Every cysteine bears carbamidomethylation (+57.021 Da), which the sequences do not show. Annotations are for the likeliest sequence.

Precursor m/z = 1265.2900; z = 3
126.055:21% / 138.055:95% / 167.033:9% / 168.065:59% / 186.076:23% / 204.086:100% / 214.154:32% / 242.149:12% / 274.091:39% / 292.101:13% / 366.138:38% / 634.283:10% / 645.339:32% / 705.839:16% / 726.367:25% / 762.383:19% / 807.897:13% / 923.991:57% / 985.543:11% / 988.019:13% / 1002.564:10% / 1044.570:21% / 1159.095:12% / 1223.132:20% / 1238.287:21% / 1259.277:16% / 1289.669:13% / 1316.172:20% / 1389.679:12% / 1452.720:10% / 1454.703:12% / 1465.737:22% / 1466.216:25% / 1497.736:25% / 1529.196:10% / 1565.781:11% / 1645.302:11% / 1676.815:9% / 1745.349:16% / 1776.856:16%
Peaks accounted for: 705.839 -> y13^2+; 762.383 -> y14^2+; 923.991 -> y17^2+; 988.019 -> y18^2+; 1044.570 -> y19^2+; 1159.095 -> y21^2+; 1223.132 -> y22^2+; 1316.172 -> y23^2+; 1389.679 -> y24^2+; 1497.736 -> y26^2+; 1676.815 -> y30^2+; 1776.856 -> y32^2+; 242.149 -> b2; 214.154 -> a2; 1259.277 -> precursor-18^3+
Proposed peptide: QIAEGTSISEM(+15.99)WQNDLQPLLIERYPGSPGSYAAR
Reliability: 90%
Modifications: oxidation on M11
Precursor error: +1.7 ppm
Intensity explained: 32%

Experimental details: The sample was taken from Homo sapiens. Sample details: material: urine; clinical group: healthy; extract: protein fraction (ultrafiltration retentate, digested); fraction: fraction 6; method: LC-MS/MS, Q Exactive. Fragment ions were generated by HCD.